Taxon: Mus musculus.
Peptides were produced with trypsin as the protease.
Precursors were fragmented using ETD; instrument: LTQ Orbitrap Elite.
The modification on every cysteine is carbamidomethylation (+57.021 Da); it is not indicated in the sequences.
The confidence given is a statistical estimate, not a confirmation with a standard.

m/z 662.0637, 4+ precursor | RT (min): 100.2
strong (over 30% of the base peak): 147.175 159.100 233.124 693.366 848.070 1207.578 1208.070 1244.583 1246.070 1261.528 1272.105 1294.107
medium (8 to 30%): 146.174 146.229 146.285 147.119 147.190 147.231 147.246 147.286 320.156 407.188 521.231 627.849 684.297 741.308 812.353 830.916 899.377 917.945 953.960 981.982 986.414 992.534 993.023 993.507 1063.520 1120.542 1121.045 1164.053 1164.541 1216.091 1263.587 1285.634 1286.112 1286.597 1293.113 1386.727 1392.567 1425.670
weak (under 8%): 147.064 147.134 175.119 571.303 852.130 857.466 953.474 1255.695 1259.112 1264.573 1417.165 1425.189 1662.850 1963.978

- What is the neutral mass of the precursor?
  A neutral mass of 2644.226 Da follows from (m/z − 1.00728) × 4.

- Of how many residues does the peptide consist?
  It contains 25 residues.

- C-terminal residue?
  Arginine, i.e. R.

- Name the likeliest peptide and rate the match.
  SQSSNYGASSSSTMIGFHVADSLRR
Estimated confidence: firm

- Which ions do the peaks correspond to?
  z1+ 159.100, y1+ 175.119, c2+ 233.124, c3+ 320.156, c4+ 407.188, c5+ 521.231, z10++ 571.303, z11++ 627.849, c6+ 684.297, z12++ 693.366, c7+ 741.308, c8+ 812.353, z15++ 830.916, z24+++ 848.070, c9+ 899.377, z17++ 917.945, z18++ 953.474, z19++ 981.982, c10+ 986.414, z20++ 1063.520, z21++ 1120.542, z21++ 13C 1121.045, z22++ 1164.053, z23++ 1207.578, z23++ 13C 1208.070, c24++ 1244.583, z11+H+ 1255.695, c13+ 1261.528, z12+H+ 1386.727, c14+ 1392.567, z19+H+ 1963.978